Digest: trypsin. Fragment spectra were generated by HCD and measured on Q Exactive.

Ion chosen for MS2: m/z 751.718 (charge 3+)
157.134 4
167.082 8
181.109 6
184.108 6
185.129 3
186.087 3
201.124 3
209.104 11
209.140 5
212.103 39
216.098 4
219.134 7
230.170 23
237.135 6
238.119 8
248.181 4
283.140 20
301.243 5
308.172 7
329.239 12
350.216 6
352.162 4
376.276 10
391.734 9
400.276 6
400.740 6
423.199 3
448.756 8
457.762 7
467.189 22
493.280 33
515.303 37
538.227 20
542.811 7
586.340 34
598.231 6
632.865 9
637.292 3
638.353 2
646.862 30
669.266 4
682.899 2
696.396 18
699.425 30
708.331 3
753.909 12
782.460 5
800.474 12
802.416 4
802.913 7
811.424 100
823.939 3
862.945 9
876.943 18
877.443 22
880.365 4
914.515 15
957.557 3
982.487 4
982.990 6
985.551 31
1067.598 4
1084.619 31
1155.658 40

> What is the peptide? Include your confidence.
1. [TMT6plex]-VADALTNAVAHVDDMPNALS [0.99]

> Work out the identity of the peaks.
int(AL-CO) 157.134 | int(AH-CO) 181.109 | int(PN-CO) 184.108 | int(AL) 185.129 | int(NA) 186.087 | y2-H2O+ 201.124 | int(AH) 209.104 | int(HV-CO) 209.140 | int(PN) 212.103 | int(TN) 216.098 | y2+ 219.134 | intact tag 230.170 | int(HV) 237.135 | int(PNA) 283.140 | a1+ 301.243 | int(VAH) 308.172 | b1+ 329.239 | int(HVD) 352.162 | b2+ 400.276 | int(AHVD) 423.199 | int(HVDD) 467.189 | b3+ 515.303 | b4+ 586.340 | b11-NH3++ 638.353 | b11++ 646.862 | b12++ 696.396 | b5+ 699.425 | b13++ 753.909 | b6-H2O+ 782.460 | b6+ 800.474 | b14-H2O++ 802.416 | b14-NH3++ 802.913 | b14++ 811.424 | b15++ 876.943 | b15++ isotope 877.443 | b7+ 914.515 | a8+ 957.557 | b17++ 982.487 | b17++ isotope 982.990 | b8+ 985.551 | b9-NH3+ 1067.598 | b9+ 1084.619 | b10+ 1155.658

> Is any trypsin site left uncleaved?
No missed cleavages.

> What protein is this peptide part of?
Hemoglobin subunit alpha (HBA1, P69905), residues 63 to 82.